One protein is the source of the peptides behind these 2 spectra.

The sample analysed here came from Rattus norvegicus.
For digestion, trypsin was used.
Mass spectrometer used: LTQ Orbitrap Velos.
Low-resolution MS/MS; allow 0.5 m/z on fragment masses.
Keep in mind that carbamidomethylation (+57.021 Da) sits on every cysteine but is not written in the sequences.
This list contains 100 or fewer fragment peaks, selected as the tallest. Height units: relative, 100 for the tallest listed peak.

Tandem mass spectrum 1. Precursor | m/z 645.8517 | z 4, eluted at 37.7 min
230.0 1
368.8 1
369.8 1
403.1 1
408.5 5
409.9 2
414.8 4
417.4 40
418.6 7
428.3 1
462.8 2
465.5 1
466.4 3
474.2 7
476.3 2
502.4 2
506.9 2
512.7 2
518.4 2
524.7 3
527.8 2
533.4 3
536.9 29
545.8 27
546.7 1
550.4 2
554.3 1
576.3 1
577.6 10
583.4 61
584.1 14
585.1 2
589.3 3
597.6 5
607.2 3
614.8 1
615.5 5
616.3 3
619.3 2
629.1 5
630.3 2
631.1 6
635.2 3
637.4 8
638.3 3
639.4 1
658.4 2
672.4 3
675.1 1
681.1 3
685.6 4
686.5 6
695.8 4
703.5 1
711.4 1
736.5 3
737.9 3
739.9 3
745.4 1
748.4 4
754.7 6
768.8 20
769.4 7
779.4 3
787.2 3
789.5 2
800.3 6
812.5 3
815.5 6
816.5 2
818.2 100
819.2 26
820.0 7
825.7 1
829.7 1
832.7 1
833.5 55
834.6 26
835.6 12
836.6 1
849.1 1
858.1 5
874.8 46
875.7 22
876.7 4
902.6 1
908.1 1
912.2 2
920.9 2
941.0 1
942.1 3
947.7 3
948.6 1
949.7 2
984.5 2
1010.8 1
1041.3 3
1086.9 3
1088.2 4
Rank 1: IRASNTGAGDRFSSDVLPTLLVYK
Confidence: near certain
Marked peaks: 417.4 is y7²⁺; 545.8 is b16³⁺; 583.4 is b17³⁺; 736.5 is y6; 768.8 is b15²⁺; 815.5 is y7-H2O; 818.2 is b16²⁺; 833.5 is y7; 834.6 is y7 iso1; 874.8 is b17²⁺

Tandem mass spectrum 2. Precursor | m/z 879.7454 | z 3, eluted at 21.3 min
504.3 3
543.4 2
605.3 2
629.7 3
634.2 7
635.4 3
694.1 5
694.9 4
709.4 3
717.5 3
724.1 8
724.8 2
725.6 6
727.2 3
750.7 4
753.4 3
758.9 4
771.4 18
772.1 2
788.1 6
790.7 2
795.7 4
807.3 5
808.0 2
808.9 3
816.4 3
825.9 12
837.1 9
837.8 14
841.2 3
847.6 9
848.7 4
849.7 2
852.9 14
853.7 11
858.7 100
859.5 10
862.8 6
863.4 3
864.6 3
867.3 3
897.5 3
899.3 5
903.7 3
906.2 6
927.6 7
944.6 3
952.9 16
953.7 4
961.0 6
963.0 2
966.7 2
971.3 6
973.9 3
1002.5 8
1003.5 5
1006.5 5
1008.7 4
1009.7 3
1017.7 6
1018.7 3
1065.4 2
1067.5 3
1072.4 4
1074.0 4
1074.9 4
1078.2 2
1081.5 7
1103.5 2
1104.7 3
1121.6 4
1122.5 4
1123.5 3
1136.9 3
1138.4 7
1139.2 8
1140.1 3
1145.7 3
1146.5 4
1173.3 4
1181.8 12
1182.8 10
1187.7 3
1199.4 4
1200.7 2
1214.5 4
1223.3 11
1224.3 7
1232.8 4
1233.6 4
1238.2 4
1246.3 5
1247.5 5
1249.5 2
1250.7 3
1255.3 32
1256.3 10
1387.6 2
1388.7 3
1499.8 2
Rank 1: KM[Oxidation]SIQEYELIHQDKEDEGCLR
Confidence: near certain
Marked peaks: 634.2 is y5; 635.4 is y5 iso1; 837.1 is y20³⁺; 952.9 is y15²⁺; 1006.5 is y8; 1181.8 is y19²⁺; 1223.3 is b20-H2O²⁺; 1249.5 is y10; 1255.3 is y20²⁺; 1388.7 is b11

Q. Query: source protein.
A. Phosducin (Pdc, P20942).

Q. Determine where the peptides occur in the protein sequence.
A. KMSIQEYELIHQDKEDEGCLR (71-91), IRASNTGAGDRFSSDVLPTLLVYK (170-193).

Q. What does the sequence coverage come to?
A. The protein has 246 residues and they cover 45 of them (18%).